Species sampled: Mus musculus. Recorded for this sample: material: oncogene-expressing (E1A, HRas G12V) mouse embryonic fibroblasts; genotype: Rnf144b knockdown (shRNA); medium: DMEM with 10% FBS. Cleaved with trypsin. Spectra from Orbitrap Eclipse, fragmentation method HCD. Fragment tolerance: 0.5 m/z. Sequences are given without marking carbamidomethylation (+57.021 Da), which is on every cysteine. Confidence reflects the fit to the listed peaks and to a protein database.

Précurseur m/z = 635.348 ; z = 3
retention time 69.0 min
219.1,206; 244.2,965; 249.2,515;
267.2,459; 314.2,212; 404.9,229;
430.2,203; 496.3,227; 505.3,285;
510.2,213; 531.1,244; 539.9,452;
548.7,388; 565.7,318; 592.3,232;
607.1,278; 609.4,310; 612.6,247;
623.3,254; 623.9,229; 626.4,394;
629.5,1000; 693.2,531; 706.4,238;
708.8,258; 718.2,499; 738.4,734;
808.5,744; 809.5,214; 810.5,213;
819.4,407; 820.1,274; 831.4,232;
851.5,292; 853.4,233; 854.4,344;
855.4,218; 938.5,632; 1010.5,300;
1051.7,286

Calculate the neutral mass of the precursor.
1903.022 Da, from (m/z − 1.00728) × 3.

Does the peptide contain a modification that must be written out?
Nope.

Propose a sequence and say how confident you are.
1) EHYTLIDHSPVAAILPK - 0.99

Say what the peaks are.
244.2 -> y2 | 249.2 -> b2-H2O | 267.2 -> b2 | 404.9 -> y8^2 | 430.2 -> b3 | 496.3 -> b8-H2O^2 | 505.3 -> b8^2 | 531.1 -> b4 | 539.9 -> b9-H2O^2 | 548.7 -> b9^2 | 612.6 -> y6 | 626.4 -> b5-H2O | 629.5 -> precursor-H2O^3 | 708.8 -> b13-H2O^2 | 718.2 -> b13^2 | 738.4 -> y14^2 | 808.5 -> y8 | 809.5 -> y8+i | 819.4 -> y15^2 | 831.4 -> b15^2 | 854.4 -> b7-H2O | 855.4 -> b7-H2O+i

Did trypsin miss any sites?
Missed cleavages: none.